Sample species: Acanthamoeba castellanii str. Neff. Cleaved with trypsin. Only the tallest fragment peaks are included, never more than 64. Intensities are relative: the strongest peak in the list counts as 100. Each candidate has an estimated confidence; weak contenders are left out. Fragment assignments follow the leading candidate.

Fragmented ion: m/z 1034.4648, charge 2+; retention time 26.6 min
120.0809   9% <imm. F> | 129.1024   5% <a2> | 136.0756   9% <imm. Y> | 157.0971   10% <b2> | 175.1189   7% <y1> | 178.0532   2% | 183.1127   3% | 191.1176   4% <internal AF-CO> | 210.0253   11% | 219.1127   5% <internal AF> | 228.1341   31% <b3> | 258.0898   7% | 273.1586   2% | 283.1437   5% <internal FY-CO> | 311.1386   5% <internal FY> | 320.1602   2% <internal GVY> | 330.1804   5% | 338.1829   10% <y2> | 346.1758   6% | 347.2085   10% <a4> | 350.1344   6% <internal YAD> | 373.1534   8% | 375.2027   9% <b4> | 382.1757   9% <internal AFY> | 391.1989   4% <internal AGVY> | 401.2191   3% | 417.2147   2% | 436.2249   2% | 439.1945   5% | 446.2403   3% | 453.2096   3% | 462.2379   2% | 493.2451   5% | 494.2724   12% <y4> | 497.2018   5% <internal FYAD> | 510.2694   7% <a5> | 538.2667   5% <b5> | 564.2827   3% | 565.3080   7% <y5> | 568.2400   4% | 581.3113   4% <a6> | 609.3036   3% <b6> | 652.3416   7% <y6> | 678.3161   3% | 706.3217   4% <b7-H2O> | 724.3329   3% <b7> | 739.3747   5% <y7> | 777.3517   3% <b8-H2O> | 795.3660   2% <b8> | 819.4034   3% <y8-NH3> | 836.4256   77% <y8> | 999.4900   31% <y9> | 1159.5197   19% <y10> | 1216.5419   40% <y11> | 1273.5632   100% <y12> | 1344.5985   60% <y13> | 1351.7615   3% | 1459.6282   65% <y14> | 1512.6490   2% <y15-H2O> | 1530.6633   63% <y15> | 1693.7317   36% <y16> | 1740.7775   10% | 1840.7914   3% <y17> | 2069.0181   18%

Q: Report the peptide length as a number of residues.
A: 20 residues.

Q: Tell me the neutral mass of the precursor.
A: The value is 2066.915 Da, the product of (m/z − 1.00728) and 2.

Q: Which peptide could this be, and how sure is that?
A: GVAFYADAGGC(+57.02)YPSSAGVYR [99%]

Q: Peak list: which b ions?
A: b2, b3, b4, b5, b6, b7 and b8.

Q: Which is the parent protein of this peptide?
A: Uncharacterized protein (ACA1_074730, L8HHH3), residues 59 to 78.

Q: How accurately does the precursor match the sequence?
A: m/z (calc) = 1034.4651; error = -0.3 ppm.